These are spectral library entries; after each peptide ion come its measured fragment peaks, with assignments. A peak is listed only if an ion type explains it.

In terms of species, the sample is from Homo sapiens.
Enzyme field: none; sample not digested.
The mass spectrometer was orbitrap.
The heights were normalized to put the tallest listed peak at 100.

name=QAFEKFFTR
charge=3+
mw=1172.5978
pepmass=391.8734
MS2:
84.045 = 12 "Imm-E-H2O"; 84.082 = 19 "Imm-K-NH3"; 101.071 = 4 "a1"; 102.056 = 5 "Imm-E"; 120.081 = 100 "Imm-F"; 158.093 = 2 "y1-NH3"; 172.109 = 4 "a2"; 175.119 = 12 "y1";
182.093 = 18 "b2-H2O"; 183.077 = 6 "b2-NH3"; 191.118 = 4 "int(AF-CO)"; 219.113 = 1 "int(AF)"; 249.124 = 9 "int(FT)"; 259.139 = 5 "y2-NH3"; 276.167 = 20 "y2"; 277.120 = 5 "int(FE)";
285.655 = 3 "y4²⁺"; 325.509 = 1 "y7³⁺"; 329.161 = 8 "b3-H2O"; 330.145 = 2 "b3-NH3"; 349.703 = 6 "y5²⁺"; 367.188 = 3 "b6-H2O²⁺"; 406.212 = 3 "y3-NH3"; 414.223 = 4 "y6²⁺";
423.236 = 53 "y3"; 458.203 = 9 "b4-H2O"; 487.758 = 9 "y7²⁺"; 523.276 = 3 "y8²⁺"; 552.282 = 5 "int(FEKF)"; 570.305 = 61 "y4"; 586.302 = 4 "b5-H2O"; 681.374 = 6 "y5-NH3";
698.403 = 13 "y5"; 734.348 = 2 "b6-NH3"; 809.435 = 24 "y6-H2O"; 827.440 = 8 "y6"
Chance of being right: 99%

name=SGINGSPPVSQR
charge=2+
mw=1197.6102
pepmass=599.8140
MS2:
86.097 = 28 "Imm-L/I"; 145.061 = 1 "b2"; 172.072 = 2 "int(NG)"; 175.120 = 9 "y1"; 216.098 = 2 "int(SQ)"; 228.134 = 3 "int(IN)"; 230.150 = 1 "a3"; 240.133 = 1 "b3-H2O";
241.092 = 1 "int(NGS-H2O)"; 258.146 = 5 "b3"; 259.104 = 2 "int(NGS)"; 285.157 = 1 "int(GIN)"; 286.151 = 1 "y2-NH3"; 303.178 = 2 "y2"; 355.162 = 2 "b4-NH3"; 372.190 = 2 "b4";
390.211 = 7 "y3"; 412.182 = 2 "b5-NH3"; 488.248 = 1 "a6"; 489.275 = 1 "y4"; 498.231 = 2 "b6-H2O"; 499.221 = 2 "b6-NH3"; 516.241 = 2 "b6"; 586.332 = 10 "y5";
666.361 = 4 "y6-NH3"; 683.385 = 100 "y6"; 770.415 = 13 "y7"; 827.439 = 25 "y8"; 923.465 = 1 "y9-H2O"; 924.454 = 7 "y9-NH3"; 941.480 = 27 "y9"
Chance of being right: 99%

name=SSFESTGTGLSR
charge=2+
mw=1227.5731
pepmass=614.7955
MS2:
120.081 = 61 "Imm-F"; 147.076 = 6 "a2"; 175.072 = 6 "b2"; 175.119 = 15 "y1"; 207.113 = 4 "int(SF-CO)"; 235.109 = 3 "int(SF)"; 249.124 = 13 "int(FE-CO)"; 262.152 = 5 "y2";
277.119 = 17 "int(FE)"; 304.130 = 24 "b3-H2O"; 322.143 = 4 "b3"; 364.150 = 5 "int(SFE)"; 432.258 = 9 "y4"; 533.307 = 8 "y5"; 590.325 = 38 "y6"; 691.377 = 37 "y7";
760.396 = 6 "y8-H2O"; 778.406 = 100 "y8"; 889.437 = 12 "y9-H2O"; 907.450 = 49 "y9"; 1054.518 = 11 "y10"
Chance of being right: 99%